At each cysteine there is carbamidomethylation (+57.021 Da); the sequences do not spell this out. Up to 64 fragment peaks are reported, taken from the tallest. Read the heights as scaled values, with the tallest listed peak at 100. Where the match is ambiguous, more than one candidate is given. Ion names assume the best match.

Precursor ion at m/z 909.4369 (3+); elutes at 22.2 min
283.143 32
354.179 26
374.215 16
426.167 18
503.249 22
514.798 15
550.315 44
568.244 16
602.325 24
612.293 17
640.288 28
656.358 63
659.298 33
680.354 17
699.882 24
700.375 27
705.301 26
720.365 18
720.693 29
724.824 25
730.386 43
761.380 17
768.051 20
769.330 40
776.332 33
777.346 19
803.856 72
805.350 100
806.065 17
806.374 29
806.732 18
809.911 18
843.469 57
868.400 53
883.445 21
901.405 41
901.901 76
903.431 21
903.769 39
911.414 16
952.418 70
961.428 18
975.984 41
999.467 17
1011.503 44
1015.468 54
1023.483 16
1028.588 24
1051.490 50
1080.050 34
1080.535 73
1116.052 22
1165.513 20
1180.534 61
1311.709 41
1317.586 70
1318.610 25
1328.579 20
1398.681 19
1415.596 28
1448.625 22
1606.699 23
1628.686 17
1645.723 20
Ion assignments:
  374.215 y3
  503.249 y4
  602.325 y5
  730.386 y6
  843.469 y7
  1028.588 y9
  514.798 y9^2
  550.315 y10^2
  1311.709 y12
  656.358 y12^2
  699.882 y13^2
  809.911 y15^2
  883.445 y16^2
  975.984 y18^2
  1011.503 y19^2
  1080.050 y20^2
  806.065 y23^3
  426.167 b3
  568.244 b5
  705.301 b6
  776.332 b7
  961.428 b9
  1165.513 b11
  1328.579 b12
  1415.596 b13
  805.350 b15-H2O^2
  283.143 a2
  903.431 precursor-H2O^3
  903.769 precursor-NH3^3
Ranking:
* FYDAAHAGQFGYSPDAGKLQVEAQR [almost certain]
PTMs: none | Cleavages seen: 17 of 24 | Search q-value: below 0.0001 | Precursor neutral mass: 2725.289 Da | Order taken from the database: F1-Y2, G8-Q9, P14-D15, G17-K18, A23-R25
Probably mixed in: NVSAMHEVFPMGTEDR/2 at m/z 910.41, with b6 640.288, b7 769.330, b8 868.400, y8 952.418, b9 1015.468, y9 1051.490, y10 1180.534, y11 1317.586, y12 1448.625, y14 1606.699

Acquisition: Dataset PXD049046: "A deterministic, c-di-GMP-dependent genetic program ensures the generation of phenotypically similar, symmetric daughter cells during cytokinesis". This one is from Myxococcus xanthus. Proteins were subjected to digestion with trypsin. Fragmentation: HCD; instrument: Orbitrap Exploris 480.